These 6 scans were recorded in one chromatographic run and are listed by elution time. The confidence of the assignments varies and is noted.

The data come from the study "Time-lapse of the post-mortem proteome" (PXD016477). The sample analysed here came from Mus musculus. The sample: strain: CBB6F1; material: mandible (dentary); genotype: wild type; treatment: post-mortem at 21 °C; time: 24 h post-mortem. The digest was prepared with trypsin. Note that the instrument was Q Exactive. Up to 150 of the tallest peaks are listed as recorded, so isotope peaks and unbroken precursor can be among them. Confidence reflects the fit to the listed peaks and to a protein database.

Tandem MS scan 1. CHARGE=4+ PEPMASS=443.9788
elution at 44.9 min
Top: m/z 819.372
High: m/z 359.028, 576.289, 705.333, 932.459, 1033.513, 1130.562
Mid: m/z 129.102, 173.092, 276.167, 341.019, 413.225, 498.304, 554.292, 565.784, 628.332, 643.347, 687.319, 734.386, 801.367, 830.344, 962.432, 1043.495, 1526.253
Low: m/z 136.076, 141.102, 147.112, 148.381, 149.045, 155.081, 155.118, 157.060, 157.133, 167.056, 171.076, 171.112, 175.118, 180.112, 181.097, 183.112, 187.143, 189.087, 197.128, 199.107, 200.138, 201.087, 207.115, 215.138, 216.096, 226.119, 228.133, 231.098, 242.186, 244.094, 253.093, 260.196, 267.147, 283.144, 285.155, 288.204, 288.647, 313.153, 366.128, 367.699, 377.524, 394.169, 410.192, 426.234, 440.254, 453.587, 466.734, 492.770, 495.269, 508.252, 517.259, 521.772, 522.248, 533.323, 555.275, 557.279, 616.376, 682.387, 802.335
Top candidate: AELKSNPTLNEYHTR (confidence 99%)
Cleavages seen: 10 of 14 | Order not fixed by the main ion series: A1-E2, L3-N6
Assignments:
immonium Y 136.076
int(PT-CO) 171.112
a2 173.092
y1 175.118
int(PT-H2O) 181.097
int(TL-CO) 187.143
int(TL-H2O) 197.128
int(PT) 199.107
int(LN-CO) 200.138
b2 201.087
y3²⁺ 207.115
int(TL) 215.138
int(NE-CO) 216.096
int(LN) 228.133
int(LK) 242.186
int(NE) 244.094
y2 276.167
y4²⁺ 288.647
int(NPT) 313.153
y9³⁺ 377.524
y6²⁺ 410.192
y3 413.225
int(NPTL) 426.234
y7²⁺ 466.734
y8-H2O²⁺ 508.252
y8²⁺ 517.259
int(PTLNE) 555.275
y9²⁺ 565.784
y4 576.289
b6 643.347
y5-H2O 687.319
y5 705.333
y6-H2O 801.367
y6 819.372
y7 932.459
y8 1033.513
y9 1130.562

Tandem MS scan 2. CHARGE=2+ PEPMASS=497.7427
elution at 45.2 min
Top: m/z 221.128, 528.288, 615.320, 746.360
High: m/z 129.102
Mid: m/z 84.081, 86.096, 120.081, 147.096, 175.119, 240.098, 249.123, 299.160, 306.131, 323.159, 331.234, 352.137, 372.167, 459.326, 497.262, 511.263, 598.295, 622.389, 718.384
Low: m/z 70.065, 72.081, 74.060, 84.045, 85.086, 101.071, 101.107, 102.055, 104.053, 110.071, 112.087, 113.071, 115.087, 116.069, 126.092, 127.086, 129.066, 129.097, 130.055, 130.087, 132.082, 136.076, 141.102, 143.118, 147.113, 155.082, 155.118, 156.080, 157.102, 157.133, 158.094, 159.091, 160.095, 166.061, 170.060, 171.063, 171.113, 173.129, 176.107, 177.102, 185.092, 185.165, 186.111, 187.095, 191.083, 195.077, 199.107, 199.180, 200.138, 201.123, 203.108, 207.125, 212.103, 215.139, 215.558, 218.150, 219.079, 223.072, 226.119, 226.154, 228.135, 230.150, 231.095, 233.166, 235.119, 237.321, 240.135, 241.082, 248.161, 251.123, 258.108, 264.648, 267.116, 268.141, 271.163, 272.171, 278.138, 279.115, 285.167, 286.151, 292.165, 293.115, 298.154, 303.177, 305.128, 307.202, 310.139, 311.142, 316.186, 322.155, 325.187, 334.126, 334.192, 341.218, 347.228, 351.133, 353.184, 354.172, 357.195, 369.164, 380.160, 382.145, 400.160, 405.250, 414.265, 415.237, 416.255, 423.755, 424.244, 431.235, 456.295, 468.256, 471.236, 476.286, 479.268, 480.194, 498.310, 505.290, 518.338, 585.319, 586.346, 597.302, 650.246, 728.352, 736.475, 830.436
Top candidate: TFMSPQQR (confidence 99%)
Cleavages seen: 6 of 7 | Order not fixed by the main ion series: T1-F2
Assignments:
immonium P 70.065
a1 74.060
immonium Q-NH3 84.045
immonium Q 101.071
immonium M 104.053
immonium R-NH3 112.087
immonium F 120.081
y1-NH3 158.094
y1 175.119
int(SP) 185.092
int(MS-CO) 191.083
int(MS) 219.079
a2 221.128
int(PQ) 226.119
b2 249.123
int(FM-CO) 251.123
y4²⁺ 264.648
int(FM) 279.115
y2-H2O 285.167
y2-NH3 286.151
y5-H2O²⁺ 299.160
y2 303.177
b3 380.160
y3 431.235
y4-NH3 511.263
y4 528.288
y5-NH3 598.295
y5 615.320
y6-H2O 728.352
y6 746.360

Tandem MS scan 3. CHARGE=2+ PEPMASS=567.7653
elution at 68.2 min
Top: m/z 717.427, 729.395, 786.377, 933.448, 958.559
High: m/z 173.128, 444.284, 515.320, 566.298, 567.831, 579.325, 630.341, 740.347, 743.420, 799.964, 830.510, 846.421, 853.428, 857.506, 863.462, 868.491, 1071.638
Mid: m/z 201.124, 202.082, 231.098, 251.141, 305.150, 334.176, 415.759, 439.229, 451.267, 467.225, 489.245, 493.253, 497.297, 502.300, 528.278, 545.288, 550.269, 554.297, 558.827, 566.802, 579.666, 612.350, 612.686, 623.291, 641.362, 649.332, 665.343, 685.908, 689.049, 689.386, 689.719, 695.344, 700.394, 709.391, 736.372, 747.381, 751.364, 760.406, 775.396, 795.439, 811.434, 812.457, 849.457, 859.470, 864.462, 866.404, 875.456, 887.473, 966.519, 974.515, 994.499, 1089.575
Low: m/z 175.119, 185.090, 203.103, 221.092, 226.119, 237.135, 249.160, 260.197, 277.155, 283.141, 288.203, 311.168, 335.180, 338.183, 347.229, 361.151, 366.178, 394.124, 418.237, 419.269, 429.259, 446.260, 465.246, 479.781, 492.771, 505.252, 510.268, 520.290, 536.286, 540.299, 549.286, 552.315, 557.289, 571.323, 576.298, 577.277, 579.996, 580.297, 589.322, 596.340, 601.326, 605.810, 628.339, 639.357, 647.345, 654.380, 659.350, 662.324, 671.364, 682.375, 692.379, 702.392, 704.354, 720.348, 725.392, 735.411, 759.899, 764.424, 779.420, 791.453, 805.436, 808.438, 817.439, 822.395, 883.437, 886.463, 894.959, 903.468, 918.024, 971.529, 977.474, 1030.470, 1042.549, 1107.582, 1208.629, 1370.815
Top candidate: unknown

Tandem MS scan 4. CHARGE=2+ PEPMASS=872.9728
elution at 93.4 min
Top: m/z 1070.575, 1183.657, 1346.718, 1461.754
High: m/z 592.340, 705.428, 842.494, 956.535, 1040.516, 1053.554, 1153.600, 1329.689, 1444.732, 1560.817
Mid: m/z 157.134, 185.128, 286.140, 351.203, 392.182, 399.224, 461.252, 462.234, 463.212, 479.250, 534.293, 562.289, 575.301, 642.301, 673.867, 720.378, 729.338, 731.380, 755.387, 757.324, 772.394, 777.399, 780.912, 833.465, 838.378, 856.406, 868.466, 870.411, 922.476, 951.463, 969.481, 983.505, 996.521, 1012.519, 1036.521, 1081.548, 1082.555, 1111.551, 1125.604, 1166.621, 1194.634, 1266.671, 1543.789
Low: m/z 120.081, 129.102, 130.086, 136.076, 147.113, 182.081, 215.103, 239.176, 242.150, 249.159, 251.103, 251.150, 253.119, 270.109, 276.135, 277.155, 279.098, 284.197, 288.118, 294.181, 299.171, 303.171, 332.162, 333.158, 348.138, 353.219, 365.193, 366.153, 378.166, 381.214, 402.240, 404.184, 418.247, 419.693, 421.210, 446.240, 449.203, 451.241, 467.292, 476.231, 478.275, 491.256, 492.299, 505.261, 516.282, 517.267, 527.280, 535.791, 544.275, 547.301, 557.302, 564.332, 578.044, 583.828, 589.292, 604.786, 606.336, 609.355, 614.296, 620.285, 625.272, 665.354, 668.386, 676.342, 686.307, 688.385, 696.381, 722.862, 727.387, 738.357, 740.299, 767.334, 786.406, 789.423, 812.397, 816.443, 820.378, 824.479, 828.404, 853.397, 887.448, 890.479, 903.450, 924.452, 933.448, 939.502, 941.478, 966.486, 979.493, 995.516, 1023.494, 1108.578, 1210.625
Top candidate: LAVDYLNNHLLQGFK (confidence 99%)
Cleavages seen: 12 of 14 | Order not fixed by the main ion series: L1-A2, L11-Q12
Assignments:
immonium F 120.081
y1-H2O 129.102
y1-NH3 130.086
immonium Y 136.076
y1 147.113
a2 157.134
b2 185.128
int(VD) 215.103
int(LQ) 242.150
int(DY-CO) 251.103
int(HL) 251.150
y2-NH3 277.155
int(DY) 279.098
b3 284.197
int(AVD) 286.140
y2 294.181
int(LQG) 299.171
int(QGF) 333.158
y3 351.203
int(NHL) 365.193
int(NNH) 366.153
int(VDY) 378.166
b4-H2O 381.214
int(DYL) 392.182
b4 399.224
int(LQGF) 446.240
int(AVDY) 449.203
y4-H2O 461.252
y4-NH3 462.234
int(NHLL) 478.275
y9-NH3²⁺ 527.280
a5 534.293
y9²⁺ 535.791
b5-H2O 544.275
b5 562.289
y5 592.340
y11-NH3²⁺ 665.354
y11²⁺ 673.867
y6 705.428
y12-NH3²⁺ 722.862
y12²⁺ 731.380
b7-NH3 772.394
y13²⁺ 780.912
y7 842.494
b8 903.450
y8-NH3 939.502
y8 956.535
a9 1012.519
b9-NH3 1023.494
b9 1040.516
y9-NH3 1053.554
y9 1070.575
a10 1125.604
b10 1153.600
y10 1183.657
y11-NH3 1329.689
y11 1346.718
y12-NH3 1444.732
y12 1461.754
y13-NH3 1543.789
y13 1560.817

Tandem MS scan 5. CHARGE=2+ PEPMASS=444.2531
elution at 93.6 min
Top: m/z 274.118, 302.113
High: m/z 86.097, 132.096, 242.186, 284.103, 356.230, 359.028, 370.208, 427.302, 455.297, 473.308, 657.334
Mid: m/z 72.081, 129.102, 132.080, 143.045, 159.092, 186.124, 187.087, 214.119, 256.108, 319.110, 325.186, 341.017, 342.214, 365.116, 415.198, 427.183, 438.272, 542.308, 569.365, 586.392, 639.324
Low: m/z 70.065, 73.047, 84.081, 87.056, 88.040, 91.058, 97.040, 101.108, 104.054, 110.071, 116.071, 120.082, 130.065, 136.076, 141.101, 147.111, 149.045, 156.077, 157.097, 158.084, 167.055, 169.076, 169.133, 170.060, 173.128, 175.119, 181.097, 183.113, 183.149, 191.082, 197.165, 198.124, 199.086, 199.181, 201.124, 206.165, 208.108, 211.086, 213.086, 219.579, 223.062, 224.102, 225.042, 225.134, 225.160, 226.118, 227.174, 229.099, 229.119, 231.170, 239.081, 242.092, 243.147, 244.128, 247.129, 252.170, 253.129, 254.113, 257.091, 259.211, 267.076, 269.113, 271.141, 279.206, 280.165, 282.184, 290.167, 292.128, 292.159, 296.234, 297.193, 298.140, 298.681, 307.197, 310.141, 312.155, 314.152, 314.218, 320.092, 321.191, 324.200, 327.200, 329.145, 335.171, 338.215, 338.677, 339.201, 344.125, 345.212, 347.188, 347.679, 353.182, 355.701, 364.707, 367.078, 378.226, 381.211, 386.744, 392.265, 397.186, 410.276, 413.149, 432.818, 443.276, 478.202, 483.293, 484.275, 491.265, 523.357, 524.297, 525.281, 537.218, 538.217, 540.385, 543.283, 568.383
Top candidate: DWLKNVL (confidence 80%)
Assignments:
immonium V 72.081
immonium K-NH3 84.081
immonium L/I 86.097
immonium N 87.056
a1 88.040
immonium K 101.108
immonium W 159.092
y2 231.170
a2 274.118
b2-H2O 284.103
b2 302.113
y3-H2O 327.200
int(KNV) 342.214
y3 345.212
int(LKN) 356.230
y6-NH3²⁺ 378.226
b3-H2O 397.186
b3 415.198
y4-H2O 455.297
y4 473.308
b4-H2O 525.281
int(WLKN) 542.308
y5-NH3 569.365
y5 586.392
b5-H2O 639.324
b5 657.334

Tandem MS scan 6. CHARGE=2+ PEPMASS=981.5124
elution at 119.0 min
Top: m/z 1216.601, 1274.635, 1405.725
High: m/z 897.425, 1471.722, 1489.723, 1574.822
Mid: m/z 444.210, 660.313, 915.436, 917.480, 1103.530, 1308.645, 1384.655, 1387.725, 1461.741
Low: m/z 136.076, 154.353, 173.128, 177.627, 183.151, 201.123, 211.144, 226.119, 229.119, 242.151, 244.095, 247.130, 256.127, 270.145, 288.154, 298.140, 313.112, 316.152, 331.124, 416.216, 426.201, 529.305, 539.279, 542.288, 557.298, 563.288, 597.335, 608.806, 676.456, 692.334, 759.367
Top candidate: LSDAGLPSRGFDVSSILDL (confidence 90%)
Cleavages seen: 7 of 18 | Order not fixed by the main ion series: L1-S2, A4-G5, P7-D12, V13-S15, D18-L19
Assignments:
a2 173.128
int(LP-CO) 183.151
b2 201.123
int(LP) 211.144
y2-H2O 229.119
int(AGL) 242.151
int(DAG) 244.095
y2 247.130
a3 288.154
b3-H2O 298.140
b3 316.152
int(SDAG) 331.124
a5 416.216
b5-H2O 426.201
b5 444.210
b6-H2O 539.279
b11-H2O²⁺ 542.288
b6 557.298
b12²⁺ 608.806
int(PSRGFD) 660.313
b12 1216.601
y13-H2O 1387.725
y13 1405.725
a15 1461.741
b15-H2O 1471.722
b15 1489.723